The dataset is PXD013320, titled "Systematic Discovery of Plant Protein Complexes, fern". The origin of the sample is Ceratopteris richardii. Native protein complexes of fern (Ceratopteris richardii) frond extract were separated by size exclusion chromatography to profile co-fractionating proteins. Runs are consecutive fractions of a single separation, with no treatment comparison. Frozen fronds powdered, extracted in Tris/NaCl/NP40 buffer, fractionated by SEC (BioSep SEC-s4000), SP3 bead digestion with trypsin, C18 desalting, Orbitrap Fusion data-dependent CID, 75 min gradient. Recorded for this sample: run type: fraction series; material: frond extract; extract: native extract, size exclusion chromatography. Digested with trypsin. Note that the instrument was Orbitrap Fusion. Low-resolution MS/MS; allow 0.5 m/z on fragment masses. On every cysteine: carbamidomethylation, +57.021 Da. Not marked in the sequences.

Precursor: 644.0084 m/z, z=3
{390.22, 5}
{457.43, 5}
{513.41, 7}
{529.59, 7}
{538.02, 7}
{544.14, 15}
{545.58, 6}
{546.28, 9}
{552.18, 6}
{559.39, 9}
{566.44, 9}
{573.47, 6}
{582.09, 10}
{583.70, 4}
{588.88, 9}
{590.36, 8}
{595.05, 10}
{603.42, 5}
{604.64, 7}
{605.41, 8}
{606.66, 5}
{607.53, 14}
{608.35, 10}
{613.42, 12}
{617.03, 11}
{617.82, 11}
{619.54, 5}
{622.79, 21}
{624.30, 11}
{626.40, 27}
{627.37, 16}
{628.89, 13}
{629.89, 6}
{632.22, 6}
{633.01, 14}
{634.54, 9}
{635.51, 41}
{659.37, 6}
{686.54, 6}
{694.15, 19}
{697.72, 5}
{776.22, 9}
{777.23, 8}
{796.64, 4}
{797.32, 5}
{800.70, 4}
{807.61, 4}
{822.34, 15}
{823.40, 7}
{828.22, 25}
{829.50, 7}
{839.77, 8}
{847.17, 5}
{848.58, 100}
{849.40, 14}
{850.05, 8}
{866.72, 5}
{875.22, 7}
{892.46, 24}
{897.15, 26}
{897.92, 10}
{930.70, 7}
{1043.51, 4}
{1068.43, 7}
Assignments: y6 (659.37), y7 +Y (822.34), y10 2+ +LNL (582.09), y15 2+ (848.58), y16 3+ +S (595.05), y5 or b5 (544.14), y12 2+ or b12 2+ (694.15), b16 2+ or y16 2+ (892.46), y7 isotope (823.40)
Best hit: M[Oxidation]SPLVSHLNLYDIANVK (0.90)
Mods: oxidation on M1 | Backbone bonds with an ion: 5 of 16 | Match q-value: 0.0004 | Source protein: malate dehydrogenase (KP509_28G059400, A0A8T2REE3) | Species: Ceratopteris richardii | Neutral mass: 1929.003 Da | Stretches of unproven order: P3-H7, L8-L10, D12-K17